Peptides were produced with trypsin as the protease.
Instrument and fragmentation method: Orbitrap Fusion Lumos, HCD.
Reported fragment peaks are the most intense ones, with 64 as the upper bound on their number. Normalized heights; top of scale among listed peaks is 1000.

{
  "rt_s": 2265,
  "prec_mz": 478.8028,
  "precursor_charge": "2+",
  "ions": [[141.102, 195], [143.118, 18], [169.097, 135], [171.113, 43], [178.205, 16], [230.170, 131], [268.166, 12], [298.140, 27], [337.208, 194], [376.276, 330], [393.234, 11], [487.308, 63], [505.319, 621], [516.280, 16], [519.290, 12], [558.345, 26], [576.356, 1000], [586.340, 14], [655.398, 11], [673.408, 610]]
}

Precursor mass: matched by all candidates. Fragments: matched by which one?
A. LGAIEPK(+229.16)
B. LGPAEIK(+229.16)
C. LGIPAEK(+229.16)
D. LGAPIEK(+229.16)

Option C. Ion types: b and y; matched: 2 for A, 3 for B, 6 for C and 3 for D.

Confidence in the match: secure
Labelled peaks: internal-PA-CO = 141.102, a2 = 143.118, internal-PA = 169.097, b2 = 171.113, cleaved tag = 230.170, internal-GIP = 268.166, internal-PAE = 298.140, y4++ = 337.208, y1 = 376.276, y2-H2O = 487.308, y2 = 505.319, y3-H2O = 558.345, y3 = 576.356, y4-H2O = 655.398, y4 = 673.408